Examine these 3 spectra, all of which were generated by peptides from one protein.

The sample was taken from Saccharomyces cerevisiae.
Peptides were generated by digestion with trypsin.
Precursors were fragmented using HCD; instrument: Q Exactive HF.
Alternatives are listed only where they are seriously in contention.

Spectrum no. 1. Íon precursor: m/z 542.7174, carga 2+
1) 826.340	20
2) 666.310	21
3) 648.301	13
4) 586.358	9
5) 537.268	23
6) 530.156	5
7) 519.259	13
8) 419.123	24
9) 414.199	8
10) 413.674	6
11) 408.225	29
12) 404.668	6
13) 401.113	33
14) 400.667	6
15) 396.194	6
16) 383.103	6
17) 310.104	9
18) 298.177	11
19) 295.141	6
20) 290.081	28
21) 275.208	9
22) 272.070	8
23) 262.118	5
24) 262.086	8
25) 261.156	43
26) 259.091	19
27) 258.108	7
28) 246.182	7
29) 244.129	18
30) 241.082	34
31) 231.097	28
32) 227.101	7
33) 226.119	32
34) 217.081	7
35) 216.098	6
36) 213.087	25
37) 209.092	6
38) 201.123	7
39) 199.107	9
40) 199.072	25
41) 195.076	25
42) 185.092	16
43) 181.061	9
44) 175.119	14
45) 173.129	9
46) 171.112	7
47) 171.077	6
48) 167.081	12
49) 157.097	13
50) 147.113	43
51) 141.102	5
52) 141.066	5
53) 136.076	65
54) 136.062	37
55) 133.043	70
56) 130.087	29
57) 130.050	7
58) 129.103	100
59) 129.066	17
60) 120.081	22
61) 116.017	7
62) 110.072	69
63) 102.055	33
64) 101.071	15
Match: EEC(+57.02)EEFNK
How sure: 99%
Peak labels:
1) 826.340	20 y6
2) 666.310	21 y5
3) 648.301	13 y5-H2O
4) 586.358	9 n/a
5) 537.268	23 y4
6) 530.156	5 b4-H2O
7) 519.259	13 y4-H2O
8) 419.123	24 b3
9) 414.199	8 n/a
10) 413.674	6 y6²⁺
11) 408.225	29 y3
12) 404.668	6 y6-H2O²⁺
13) 401.113	33 b3-H2O
14) 400.667	6 n/a
15) 396.194	6 n/a
16) 383.103	6 n/a
17) 310.104	9 n/a
18) 298.177	11 n/a
19) 295.141	6 n/a
20) 290.081	28 n/a
21) 275.208	9 n/a
22) 272.070	8 n/a
23) 262.118	5 n/a
24) 262.086	8 n/a
25) 261.156	43 y2
26) 259.091	19 b2
27) 258.108	7 n/a
28) 246.182	7 n/a
29) 244.129	18 y2-NH3
30) 241.082	34 b2-H2O
31) 231.097	28 a2
32) 227.101	7 n/a
33) 226.119	32 n/a
34) 217.081	7 n/a
35) 216.098	6 n/a
36) 213.087	25 n/a
37) 209.092	6 n/a
38) 201.123	7 n/a
39) 199.107	9 n/a
40) 199.072	25 n/a
41) 195.076	25 n/a
42) 185.092	16 n/a
43) 181.061	9 n/a
44) 175.119	14 n/a
45) 173.129	9 n/a
46) 171.112	7 n/a
47) 171.077	6 n/a
48) 167.081	12 n/a
49) 157.097	13 n/a
50) 147.113	43 y1
51) 141.102	5 n/a
52) 141.066	5 n/a
53) 136.076	65 n/a
54) 136.062	37 n/a
55) 133.043	70 imm. C(cam)
56) 130.087	29 y1-NH3
57) 130.050	7 n/a
58) 129.103	100 y1-H2O
59) 129.066	17 n/a
60) 120.081	22 imm. F
61) 116.017	7 n/a
62) 110.072	69 n/a
63) 102.055	33 a1
64) 101.071	15 n/a

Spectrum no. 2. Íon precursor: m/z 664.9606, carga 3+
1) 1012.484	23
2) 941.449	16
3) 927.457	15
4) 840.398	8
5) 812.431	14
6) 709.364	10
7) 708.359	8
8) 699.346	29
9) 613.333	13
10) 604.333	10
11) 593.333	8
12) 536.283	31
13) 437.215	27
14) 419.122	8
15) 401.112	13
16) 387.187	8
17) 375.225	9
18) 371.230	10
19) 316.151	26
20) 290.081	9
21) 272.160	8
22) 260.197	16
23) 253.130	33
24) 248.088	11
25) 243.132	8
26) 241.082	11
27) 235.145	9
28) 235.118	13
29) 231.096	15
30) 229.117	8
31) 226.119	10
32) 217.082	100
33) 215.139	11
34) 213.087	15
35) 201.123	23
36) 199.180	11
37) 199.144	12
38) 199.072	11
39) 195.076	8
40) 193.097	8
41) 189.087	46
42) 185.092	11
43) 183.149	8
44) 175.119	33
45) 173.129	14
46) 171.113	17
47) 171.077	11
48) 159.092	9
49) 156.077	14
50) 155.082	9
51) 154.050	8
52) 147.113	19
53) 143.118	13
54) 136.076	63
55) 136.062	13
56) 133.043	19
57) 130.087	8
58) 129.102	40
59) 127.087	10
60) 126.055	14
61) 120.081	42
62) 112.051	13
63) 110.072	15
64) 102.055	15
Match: EEC(+57.02)EEFNKDLYVFDR
How sure: 99%
Peak labels:
1) 1012.484	23 n/a
2) 941.449	16 n/a
3) 927.457	15 y7
4) 840.398	8 n/a
5) 812.431	14 y6
6) 709.364	10 n/a
7) 708.359	8 n/a
8) 699.346	29 y5
9) 613.333	13 n/a
10) 604.333	10 n/a
11) 593.333	8 n/a
12) 536.283	31 y4
13) 437.215	27 y3
14) 419.122	8 b3
15) 401.112	13 b3-H2O
16) 387.187	8 n/a
17) 375.225	9 n/a
18) 371.230	10 n/a
19) 316.151	26 n/a
20) 290.081	9 n/a
21) 272.160	8 n/a
22) 260.197	16 n/a
23) 253.130	33 n/a
24) 248.088	11 n/a
25) 243.132	8 n/a
26) 241.082	11 b2-H2O
27) 235.145	9 n/a
28) 235.118	13 n/a
29) 231.096	15 a2
30) 229.117	8 n/a
31) 226.119	10 n/a
32) 217.082	100 n/a
33) 215.139	11 n/a
34) 213.087	15 n/a
35) 201.123	23 n/a
36) 199.180	11 n/a
37) 199.144	12 n/a
38) 199.072	11 n/a
39) 195.076	8 n/a
40) 193.097	8 n/a
41) 189.087	46 n/a
42) 185.092	11 n/a
43) 183.149	8 n/a
44) 175.119	33 y1
45) 173.129	14 n/a
46) 171.113	17 n/a
47) 171.077	11 n/a
48) 159.092	9 n/a
49) 156.077	14 n/a
50) 155.082	9 n/a
51) 154.050	8 n/a
52) 147.113	19 n/a
53) 143.118	13 n/a
54) 136.076	63 imm. Y
55) 136.062	13 n/a
56) 133.043	19 imm. C(cam)
57) 130.087	8 n/a
58) 129.102	40 n/a
59) 127.087	10 n/a
60) 126.055	14 n/a
61) 120.081	42 imm. F
62) 112.051	13 n/a
63) 110.072	15 n/a
64) 102.055	15 a1
Likely co-fragmented peptide: SEVATMDFADLK (2+), giving 147.113 [y1], 217.082 [b2], 260.197 [y2], 316.151 [b3], 375.225 [y3], 387.187 [b4], 593.333 [y5], 708.359 [y6]

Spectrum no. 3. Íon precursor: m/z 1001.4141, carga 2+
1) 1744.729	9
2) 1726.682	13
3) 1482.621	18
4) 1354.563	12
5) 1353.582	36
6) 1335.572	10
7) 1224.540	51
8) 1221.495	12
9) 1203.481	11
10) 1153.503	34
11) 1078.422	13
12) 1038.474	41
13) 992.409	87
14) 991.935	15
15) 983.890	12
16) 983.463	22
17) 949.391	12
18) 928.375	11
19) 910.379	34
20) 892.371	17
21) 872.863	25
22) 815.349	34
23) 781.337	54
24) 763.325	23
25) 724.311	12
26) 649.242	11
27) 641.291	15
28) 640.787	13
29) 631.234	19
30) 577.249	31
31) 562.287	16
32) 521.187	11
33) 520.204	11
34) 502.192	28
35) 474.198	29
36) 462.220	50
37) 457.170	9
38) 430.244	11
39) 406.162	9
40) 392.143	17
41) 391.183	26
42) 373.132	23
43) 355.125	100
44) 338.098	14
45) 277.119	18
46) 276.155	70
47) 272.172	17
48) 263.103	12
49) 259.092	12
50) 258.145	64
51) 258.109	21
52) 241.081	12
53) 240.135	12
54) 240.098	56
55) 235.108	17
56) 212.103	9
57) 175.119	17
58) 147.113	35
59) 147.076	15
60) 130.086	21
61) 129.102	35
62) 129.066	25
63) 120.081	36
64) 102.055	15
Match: EQDFEEADKEGFDADEK
How sure: 99%
Peak labels:
1) 1744.729	9 y15
2) 1726.682	13 b15
3) 1482.621	18 y13
4) 1354.563	12 n/a
5) 1353.582	36 y12
6) 1335.572	10 y12-H2O
7) 1224.540	51 y11
8) 1221.495	12 b10
9) 1203.481	11 b10-H2O
10) 1153.503	34 y10
11) 1078.422	13 n/a
12) 1038.474	41 y9
13) 992.409	87 prec-H2O²⁺
14) 991.935	15 n/a
15) 983.890	12 n/a
16) 983.463	22 n/a
17) 949.391	12 n/a
18) 928.375	11 n/a
19) 910.379	34 y8
20) 892.371	17 y8-H2O
21) 872.863	25 y15²⁺
22) 815.349	34 y14²⁺
23) 781.337	54 y7
24) 763.325	23 y7-H2O
25) 724.311	12 y6
26) 649.242	11 b5
27) 641.291	15 n/a
28) 640.787	13 n/a
29) 631.234	19 b5-H2O
30) 577.249	31 y5
31) 562.287	16 n/a
32) 521.187	11 DFEE internal
33) 520.204	11 b4
34) 502.192	28 b4-H2O
35) 474.198	29 n/a
36) 462.220	50 y4
37) 457.170	9 n/a
38) 430.244	11 n/a
39) 406.162	9 FEE internal
40) 392.143	17 DFE internal
41) 391.183	26 y3
42) 373.132	23 b3
43) 355.125	100 b3-H2O
44) 338.098	14 n/a
45) 277.119	18 FE internal
46) 276.155	70 y2
47) 272.172	17 n/a
48) 263.103	12 DF internal
49) 259.092	12 EE internal
50) 258.145	64 y2-H2O
51) 258.109	21 b2
52) 241.081	12 b2-NH3
53) 240.135	12 n/a
54) 240.098	56 b2-H2O
55) 235.108	17 DF-CO internal
56) 212.103	9 n/a
57) 175.119	17 n/a
58) 147.113	35 y1
59) 147.076	15 n/a
60) 130.086	21 y1-NH3
61) 129.102	35 y1-H2O
62) 129.066	25 n/a
63) 120.081	36 imm. F
64) 102.055	15 a1

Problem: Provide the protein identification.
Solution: Large subunit GTPase 1 (LSG1, P53145).

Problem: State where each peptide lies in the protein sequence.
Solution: EQDFEEADKEGFDADEK (284-300), EECEEFNK (514-521), EECEEFNKDLYVFDR (514-528).

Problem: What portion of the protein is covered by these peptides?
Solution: 32 of 640 residues (5%).